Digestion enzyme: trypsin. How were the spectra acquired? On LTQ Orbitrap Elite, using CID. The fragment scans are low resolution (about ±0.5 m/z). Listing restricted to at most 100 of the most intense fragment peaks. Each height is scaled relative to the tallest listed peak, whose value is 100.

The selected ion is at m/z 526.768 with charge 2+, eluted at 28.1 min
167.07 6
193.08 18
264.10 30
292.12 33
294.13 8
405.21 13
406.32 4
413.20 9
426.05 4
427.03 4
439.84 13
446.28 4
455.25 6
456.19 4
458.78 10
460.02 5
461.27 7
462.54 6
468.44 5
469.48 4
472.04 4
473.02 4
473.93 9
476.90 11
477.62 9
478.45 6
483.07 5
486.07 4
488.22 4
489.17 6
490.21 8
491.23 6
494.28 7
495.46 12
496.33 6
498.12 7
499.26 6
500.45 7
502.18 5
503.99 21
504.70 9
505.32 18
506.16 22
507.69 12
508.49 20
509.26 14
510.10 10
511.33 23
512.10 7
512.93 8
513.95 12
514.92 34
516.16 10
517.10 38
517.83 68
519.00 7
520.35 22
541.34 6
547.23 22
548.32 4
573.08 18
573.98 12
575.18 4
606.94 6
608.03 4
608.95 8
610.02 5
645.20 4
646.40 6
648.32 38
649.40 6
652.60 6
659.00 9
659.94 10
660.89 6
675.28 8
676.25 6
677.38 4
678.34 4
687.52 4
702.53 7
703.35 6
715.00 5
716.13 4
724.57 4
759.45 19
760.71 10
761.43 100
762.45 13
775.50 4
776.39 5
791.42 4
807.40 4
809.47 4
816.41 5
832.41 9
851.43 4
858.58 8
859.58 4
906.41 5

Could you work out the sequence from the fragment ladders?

Converting the precursor at m/z 526.768 (2+) to neutral mass gives 1051.521 Da.

y series, read from the C-terminus, starting from water plus a proton (19.018):
y(n) 490.21: +471.19 = a stretch that the mass alone does not identify
y(n) 547.23: +57.02 = G
y(n) 648.32: +101.09 = T
y(n) 761.43: +113.11 = L/I
y(n) 832.41: +70.98 = A
The gap from the last y ion to the whole peptide (MH+) is 220.12, which corresponds to Y with the terminal +57.02

Reading the b ions from the N-terminus, with a proton (1.007) as the start:
b2 292.12: +291.11 = possibly C(+57.02) + M, or K/Q + Y (order not shown)
b3 405.21: +113.09 = L/I
b4 506.16: +100.95 = T
b6 678.34: +172.18 = possibly A + T, or D + G (order not shown)
b7 807.40: +129.06 = E
b8 906.41: +99.01 = V
Last b ion to whole peptide (MH+, less water): 128.11 = K/Q

Between the cleavages of b 678.34 and y 490.21, by the precursor mass: 115.01 = D

With a calculated mass of 1051.519 Da, [Carbamidomethyl]-YALTGDEVK is the matched peptide. Caveat: nothing in these steps tells L from I or K from Q.

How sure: good
Assignments: y7 at 761.43; precursor-H2O++ at 517.83; y6 at 648.32; b2 at 292.12; a2 at 264.10; b4 at 506.16; y5 at 547.23; a1 at 193.08; b3 at 405.21; y7 M+1 at 762.45; y8 at 832.41; y4 at 490.21; y6 M+1 at 649.40; b8 at 906.41; b6 at 678.34; b7 at 807.40; y5 M+1 at 548.32; b4-H2O at 488.22; b3 M+1 at 406.32